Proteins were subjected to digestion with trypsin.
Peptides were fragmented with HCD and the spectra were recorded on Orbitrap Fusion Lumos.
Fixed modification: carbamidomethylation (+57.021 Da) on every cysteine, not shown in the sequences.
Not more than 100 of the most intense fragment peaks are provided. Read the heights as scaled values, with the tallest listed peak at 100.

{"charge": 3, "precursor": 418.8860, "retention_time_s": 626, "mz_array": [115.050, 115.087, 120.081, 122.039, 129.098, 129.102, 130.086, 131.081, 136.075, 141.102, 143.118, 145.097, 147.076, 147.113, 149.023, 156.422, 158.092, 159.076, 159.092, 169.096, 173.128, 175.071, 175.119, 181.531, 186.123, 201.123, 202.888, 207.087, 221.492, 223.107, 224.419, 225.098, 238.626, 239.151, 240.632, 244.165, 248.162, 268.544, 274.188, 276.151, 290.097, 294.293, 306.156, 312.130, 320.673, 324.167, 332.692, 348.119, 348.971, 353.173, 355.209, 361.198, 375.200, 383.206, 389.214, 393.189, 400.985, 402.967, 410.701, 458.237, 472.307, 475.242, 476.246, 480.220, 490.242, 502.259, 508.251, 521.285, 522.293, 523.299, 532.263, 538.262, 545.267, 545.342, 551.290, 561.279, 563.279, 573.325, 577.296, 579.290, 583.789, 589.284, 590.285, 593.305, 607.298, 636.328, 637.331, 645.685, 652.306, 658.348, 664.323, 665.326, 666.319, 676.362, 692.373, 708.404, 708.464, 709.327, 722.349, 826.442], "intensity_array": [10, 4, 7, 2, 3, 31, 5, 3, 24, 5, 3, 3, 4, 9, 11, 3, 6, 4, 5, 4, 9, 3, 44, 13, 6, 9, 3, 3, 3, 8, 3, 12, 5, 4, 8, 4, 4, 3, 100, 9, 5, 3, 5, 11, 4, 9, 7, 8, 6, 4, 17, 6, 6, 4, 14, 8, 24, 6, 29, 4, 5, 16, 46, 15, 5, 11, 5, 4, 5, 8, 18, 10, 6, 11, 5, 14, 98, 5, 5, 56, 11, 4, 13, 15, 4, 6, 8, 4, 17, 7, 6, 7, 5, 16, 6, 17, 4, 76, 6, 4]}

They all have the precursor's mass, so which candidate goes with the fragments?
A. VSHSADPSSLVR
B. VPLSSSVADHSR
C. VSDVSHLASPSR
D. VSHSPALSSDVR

The answer is VSHSPALSSDVR, option D. Matched b and y ions per candidate: 3 for A, 1 for B, 1 for C and 11 for D.

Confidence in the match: 0.99
Ion assignments: y1-NH3 158.092, b2-H2O 169.096, y1 175.119, y4²⁺ 238.626, y2 274.188, int. SSD 290.097, b3-H2O 306.156, int. SHS 312.130, b3 324.167, y3 389.214, b4-H2O 393.189, y4-H2O 458.237, y4 476.246, b5-H2O 490.242, b5 508.251, y5-H2O 545.267, a6 551.290, b6-H2O 561.279, y5 563.279, b6 579.290, y6-H2O 658.348, y6 676.362, b7 692.373, y8-H2O 826.442